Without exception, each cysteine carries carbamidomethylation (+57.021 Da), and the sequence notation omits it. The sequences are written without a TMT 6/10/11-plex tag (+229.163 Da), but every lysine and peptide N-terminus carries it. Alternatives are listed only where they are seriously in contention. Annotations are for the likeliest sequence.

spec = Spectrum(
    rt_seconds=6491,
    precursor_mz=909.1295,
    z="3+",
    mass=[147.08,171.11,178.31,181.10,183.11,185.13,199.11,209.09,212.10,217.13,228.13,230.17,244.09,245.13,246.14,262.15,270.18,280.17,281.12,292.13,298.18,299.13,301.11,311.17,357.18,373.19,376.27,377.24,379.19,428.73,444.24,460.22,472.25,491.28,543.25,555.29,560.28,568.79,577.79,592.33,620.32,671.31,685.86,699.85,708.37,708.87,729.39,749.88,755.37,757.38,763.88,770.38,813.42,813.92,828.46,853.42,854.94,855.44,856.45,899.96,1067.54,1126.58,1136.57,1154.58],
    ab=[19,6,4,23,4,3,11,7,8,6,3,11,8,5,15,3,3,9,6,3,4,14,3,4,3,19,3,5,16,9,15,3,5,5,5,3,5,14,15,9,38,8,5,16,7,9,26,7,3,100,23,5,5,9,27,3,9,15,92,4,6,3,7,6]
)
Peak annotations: 147.08 y1 +Q | 246.14 y2 +V | 444.24 y4 +PT | 377.24 b1 +F | 491.28 b3 +GG | 620.32 b4 +E | 757.38 b5 +H | 379.19 b5^2 | 856.45 b6 +V | 428.73 b6^2 | 1067.54 b8 +PN | 1154.58 b9 +S | 577.79 b9^2 | 699.85 b11^2 +PF | 763.88 b12^2 +Q | 813.42 b13^2 +V | 228.13 y2-H2O | 1136.57 b9-H2O | 568.79 b9-H2O^2 | 755.37 b12-NH3^2 | 854.94 b14-H2O^2 | 592.33 a4 | 729.39 a5 | 828.46 a6 | 1126.58 a9 | 171.11 internal PT-CO | 181.10 internal PT-H2O | 185.13 internal AL | 199.11 internal PT | 212.10 internal PN | 217.13 internal PF-CO | 244.09 internal DQ | 245.13 internal PF | 280.17 internal PTV-H2O | 281.12 internal PNS-H2O | 298.18 internal PTV | 299.13 internal PNS | 301.11 internal GDQ | 311.17 internal VPN | 357.18 internal LAGD | 373.19 internal PFQ | 460.22 internal SPFQ | 472.25 internal PFQV | 543.25 internal PNSPF | 671.31 internal PNSPFQ | 230.17 tag ion | 813.92 b13^2 M+1 | 855.44 b14-H2O^2 M+1
Top candidate: FGGEHVPNSPFQVTALAGDQPTVQ
Confidence in the match: secure, 99%
Competing matches: nothing close
PTMs: only the fixed ones
Monoisotopic mass: 2724.3710 Da
Backbone bonds with an ion: 13 of 23
Source protein: Filamin-A (Flna, Q8BTM8)
Position in protein: 1726-1749
Neutral mass: 2724.367 Da
Termini: one end was not made by the enzyme

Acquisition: The biological source of the sample is Mus musculus. Recorded for this sample: material: jejunal tissue. Digestion of the proteins employed trypsin. Run on Orbitrap Fusion Lumos, fragmented with HCD.